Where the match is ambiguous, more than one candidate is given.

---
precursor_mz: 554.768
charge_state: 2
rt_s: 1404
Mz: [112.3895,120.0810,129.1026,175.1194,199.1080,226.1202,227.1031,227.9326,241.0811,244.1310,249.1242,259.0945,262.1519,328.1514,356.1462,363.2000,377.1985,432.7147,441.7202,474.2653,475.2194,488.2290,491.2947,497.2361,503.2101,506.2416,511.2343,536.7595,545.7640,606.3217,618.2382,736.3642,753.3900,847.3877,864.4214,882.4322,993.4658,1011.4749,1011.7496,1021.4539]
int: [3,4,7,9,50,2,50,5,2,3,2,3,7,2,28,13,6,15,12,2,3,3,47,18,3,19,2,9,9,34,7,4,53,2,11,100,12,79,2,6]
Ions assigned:
mz,ion
175.1194,y1
262.1519,y2
363.2000,y3
491.2947,y4
606.3217,y5
753.3900,y6
377.1985,y6²⁺
882.4322,y7
441.7202,y7²⁺
1011.4749,y8
506.2416,y8²⁺
227.1031,b2
356.1462,b3
503.2101,b4
618.2382,b5
847.3877,b7
474.2653,y4-NH3
736.3642,y6-NH3
864.4214,y7-H2O
432.7147,y7-H2O²⁺
993.4658,y8-H2O
497.2361,y8-H2O²⁺
199.1080,a2
328.1514,a3
475.2194,a4
545.7640,precursor-H2O²⁺
241.0811,int. EE-H2O
244.1310,int. DK
259.0945,int. EE
120.0810,F immonium
Best candidate: PEEFDKTSR (99%)
Mods: none
Formula: C47H73N13O18
Cleavages seen: 8 of 8
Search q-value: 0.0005
Residues the ladder does not order: none

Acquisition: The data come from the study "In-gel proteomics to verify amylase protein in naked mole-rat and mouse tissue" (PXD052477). Species in the dataset: Mus musculus and Heterocephalus glaber. Experimental condition: extract: in-gel tryptic digest. Proteins were digested with trypsin. How were the spectra acquired? On Orbitrap Exploris 480, using HCD.